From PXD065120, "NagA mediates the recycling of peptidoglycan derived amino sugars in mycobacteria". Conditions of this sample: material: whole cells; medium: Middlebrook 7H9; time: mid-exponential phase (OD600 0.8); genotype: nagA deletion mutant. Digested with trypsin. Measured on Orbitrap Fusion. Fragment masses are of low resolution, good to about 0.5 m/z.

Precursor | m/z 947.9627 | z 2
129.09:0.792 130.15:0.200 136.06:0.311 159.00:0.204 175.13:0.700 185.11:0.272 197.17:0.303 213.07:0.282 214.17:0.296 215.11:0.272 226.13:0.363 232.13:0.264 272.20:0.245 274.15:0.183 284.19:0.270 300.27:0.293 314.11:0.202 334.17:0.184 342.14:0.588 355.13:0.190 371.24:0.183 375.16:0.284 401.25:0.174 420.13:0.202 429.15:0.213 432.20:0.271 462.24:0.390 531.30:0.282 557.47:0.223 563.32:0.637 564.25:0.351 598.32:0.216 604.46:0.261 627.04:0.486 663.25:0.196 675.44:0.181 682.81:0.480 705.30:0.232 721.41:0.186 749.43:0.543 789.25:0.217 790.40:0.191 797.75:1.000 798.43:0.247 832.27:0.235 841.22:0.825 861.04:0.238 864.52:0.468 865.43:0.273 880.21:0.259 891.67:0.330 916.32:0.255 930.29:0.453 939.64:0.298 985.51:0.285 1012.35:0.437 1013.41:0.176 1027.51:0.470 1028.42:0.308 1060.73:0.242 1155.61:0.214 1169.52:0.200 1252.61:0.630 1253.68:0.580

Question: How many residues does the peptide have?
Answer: A total of 17 residues.

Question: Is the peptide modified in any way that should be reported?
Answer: No reportable modification.

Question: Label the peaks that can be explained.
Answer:
y1+ +R	175.13
y5+	563.32
y7+ +AD	749.43
y8+ +D	864.52
y9+ +Y	1027.51
y10+ +K	1155.61
y11+ +P	1252.61
y11++	627.04
y14++ +PDE	797.75
y15++ +S	841.22
y16++ +T	891.67
b2+ +IT	215.11
b16++	861.04
b2-H2O+	197.17
b3-H2O+	284.19
a4+	371.24
y2+ or a3+	274.15
immonium Y	136.06
y8+ isotope	865.43
y9+ isotope	1028.42
y11+ isotope	1253.68

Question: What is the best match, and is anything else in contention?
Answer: ITSPDEPKYDADFAAVR
Confidence: 99%

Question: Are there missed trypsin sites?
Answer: 1, on the C-terminal side of K8.